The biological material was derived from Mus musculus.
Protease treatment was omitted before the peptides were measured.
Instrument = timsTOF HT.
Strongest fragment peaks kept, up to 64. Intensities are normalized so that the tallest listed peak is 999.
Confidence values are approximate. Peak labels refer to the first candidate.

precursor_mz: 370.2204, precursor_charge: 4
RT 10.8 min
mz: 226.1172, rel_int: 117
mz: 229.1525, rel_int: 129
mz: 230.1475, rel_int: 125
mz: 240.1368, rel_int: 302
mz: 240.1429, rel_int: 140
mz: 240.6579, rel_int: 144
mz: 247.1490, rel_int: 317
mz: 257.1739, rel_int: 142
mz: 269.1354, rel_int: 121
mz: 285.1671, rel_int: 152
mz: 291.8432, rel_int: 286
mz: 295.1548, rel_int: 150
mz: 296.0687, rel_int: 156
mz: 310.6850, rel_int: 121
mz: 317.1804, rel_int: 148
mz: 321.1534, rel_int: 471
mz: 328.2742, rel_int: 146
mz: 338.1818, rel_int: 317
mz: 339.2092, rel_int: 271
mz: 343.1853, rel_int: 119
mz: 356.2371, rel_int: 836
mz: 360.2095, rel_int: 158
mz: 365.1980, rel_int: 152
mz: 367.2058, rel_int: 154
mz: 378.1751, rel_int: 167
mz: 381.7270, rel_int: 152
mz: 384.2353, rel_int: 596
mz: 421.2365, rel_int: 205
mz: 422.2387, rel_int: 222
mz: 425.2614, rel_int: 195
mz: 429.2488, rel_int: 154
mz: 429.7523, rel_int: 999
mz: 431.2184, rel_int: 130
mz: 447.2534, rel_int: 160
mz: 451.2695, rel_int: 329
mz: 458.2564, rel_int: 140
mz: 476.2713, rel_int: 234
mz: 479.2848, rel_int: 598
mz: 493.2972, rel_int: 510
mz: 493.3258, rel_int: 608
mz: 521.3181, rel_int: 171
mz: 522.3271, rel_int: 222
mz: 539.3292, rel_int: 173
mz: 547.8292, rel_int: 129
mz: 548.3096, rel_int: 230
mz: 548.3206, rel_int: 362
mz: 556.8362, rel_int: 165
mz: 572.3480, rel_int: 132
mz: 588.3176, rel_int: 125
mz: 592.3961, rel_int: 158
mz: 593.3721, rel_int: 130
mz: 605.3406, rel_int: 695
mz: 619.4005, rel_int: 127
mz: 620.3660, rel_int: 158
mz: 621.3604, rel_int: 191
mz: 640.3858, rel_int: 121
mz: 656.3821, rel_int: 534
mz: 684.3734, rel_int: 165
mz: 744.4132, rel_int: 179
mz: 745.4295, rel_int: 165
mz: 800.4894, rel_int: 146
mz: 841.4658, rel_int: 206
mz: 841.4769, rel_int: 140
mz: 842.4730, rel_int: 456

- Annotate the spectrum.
    429.7523 y7²⁺
  356.2371 a3
  605.3406 y5
  479.2848 y8²⁺
  384.2353 b3
  321.1534 y2-NH3
  548.3206 y4
  451.2695 y3
  338.1818 y2
  291.8432 b7³⁺
  841.4658 y7-NH3
  421.2365 y7-NH3²⁺
  744.4132 y6-NH3
  521.3181 internal PRGPL
  620.3660 b5
  367.2058 b3-NH3
  285.1671 b2
  257.1739 a2
  588.3176 y5-NH3
  310.6850 b5²⁺

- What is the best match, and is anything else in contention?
  RQVHVPRGPLYR
Chance of being right: 99%

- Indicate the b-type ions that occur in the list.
  b2, b3, b5 and b7.